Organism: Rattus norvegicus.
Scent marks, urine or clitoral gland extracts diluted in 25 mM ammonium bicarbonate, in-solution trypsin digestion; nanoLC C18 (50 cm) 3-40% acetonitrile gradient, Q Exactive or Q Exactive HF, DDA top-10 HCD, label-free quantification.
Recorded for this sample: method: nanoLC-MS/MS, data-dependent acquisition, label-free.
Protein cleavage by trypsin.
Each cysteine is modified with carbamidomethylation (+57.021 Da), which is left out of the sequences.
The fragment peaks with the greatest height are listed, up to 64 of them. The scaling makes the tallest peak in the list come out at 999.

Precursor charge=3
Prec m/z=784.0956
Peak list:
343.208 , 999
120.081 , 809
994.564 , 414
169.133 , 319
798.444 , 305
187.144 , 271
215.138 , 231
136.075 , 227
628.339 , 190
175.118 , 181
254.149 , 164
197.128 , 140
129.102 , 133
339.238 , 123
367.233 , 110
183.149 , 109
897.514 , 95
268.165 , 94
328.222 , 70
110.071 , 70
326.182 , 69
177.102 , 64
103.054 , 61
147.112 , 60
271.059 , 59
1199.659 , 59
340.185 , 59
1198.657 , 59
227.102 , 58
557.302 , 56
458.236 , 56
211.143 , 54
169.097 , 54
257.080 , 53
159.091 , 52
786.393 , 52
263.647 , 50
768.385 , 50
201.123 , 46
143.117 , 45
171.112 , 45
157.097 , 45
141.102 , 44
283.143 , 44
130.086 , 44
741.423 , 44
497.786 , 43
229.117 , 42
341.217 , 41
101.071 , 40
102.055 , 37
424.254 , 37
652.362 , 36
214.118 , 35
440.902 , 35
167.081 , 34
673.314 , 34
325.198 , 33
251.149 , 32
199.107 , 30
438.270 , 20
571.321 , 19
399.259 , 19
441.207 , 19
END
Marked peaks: 343.208 y3, 120.081 imm(F), 994.564 y10, 798.444 y8, 187.144 a2, 215.138 b2, 175.118 y1, 254.149 internal PVG, 197.128 b2-18, 129.102 internal GV-28, 367.233 internal PLGV, 183.149 internal PL-28, 897.514 y9, 268.165 internal PLG, 328.222 b3, 326.182 y3-17, 1199.659 y12 13C, 1198.657 y12, 557.302 y5, 458.236 y4, 211.143 internal PL, 169.097 internal PA, 786.393 b8, 768.385 b8-18, 143.117 internal LG-28, 171.112 internal LG, 157.097 internal GV, 141.102 internal PA-28, 741.423 y7, 497.786 y10^2, 341.217 internal VGIA, 424.254 internal PLGVG, 214.118 internal GVG, 325.198 y3-18, 199.107 internal TP, 438.270 internal PVGIA, 571.321 y11^2, 399.259 b4, 441.207 y4-17
What it could be: {"TLIANDGTPLGVGFPVGIAVDPAR": 0.99}
Mods: none
Chemical formula: C106H172N28O32
Precursor error: -1.8 ppm
Matched intensity: 73%
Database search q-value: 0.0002
Residues the ladder does not order: T1-L2, N5-T8, P9-V12, I18-A19, P22-A23